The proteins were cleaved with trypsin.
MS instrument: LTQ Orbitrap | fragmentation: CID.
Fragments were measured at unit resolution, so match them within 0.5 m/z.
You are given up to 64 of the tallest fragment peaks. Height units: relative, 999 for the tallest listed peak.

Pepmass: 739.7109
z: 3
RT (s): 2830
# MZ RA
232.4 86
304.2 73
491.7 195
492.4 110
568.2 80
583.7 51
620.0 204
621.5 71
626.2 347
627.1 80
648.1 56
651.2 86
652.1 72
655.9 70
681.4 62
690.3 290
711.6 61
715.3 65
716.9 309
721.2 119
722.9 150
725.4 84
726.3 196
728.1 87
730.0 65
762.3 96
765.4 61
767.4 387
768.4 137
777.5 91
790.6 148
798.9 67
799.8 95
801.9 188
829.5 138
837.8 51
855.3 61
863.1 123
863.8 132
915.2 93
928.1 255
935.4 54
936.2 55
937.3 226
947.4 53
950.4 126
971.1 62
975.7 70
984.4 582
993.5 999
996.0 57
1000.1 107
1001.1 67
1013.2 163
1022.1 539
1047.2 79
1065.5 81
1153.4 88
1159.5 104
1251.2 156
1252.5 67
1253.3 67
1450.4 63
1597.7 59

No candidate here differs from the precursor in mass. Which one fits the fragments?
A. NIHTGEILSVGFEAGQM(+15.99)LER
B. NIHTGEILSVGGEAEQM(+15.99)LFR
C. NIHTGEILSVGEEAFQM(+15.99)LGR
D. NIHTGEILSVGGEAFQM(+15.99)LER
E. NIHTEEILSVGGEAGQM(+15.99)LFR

Choose C, NIHTGEILSVGEEAFQM(+15.99)LGR. A count of matched b and y ions gives 8 for A, 8 for B, 20 for C, 9 for D and 9 for E.

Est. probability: 0.99
Fragment matches: 492.4 is y4, 626.2 is b12²⁺, 681.4 is b13-H2O²⁺, 690.3 is b13²⁺, 716.9 is b14-H2O²⁺, 726.3 is b14²⁺, 765.4 is b7, 767.4 is y6, 768.4 is y6 13C, 790.6 is b15-H2O²⁺, 799.8 is b15²⁺, 863.8 is b16²⁺, 928.1 is b17-H2O²⁺, 937.3 is b17²⁺, 947.4 is b9-H2O, 950.4 is y8-NH3, 984.4 is b18-H2O²⁺, 993.5 is b18²⁺, 996.0 is y18²⁺, 1013.2 is b19-H2O²⁺, 1022.1 is b19²⁺, 1153.4 is y10, 1252.5 is y11, 1597.7 is b15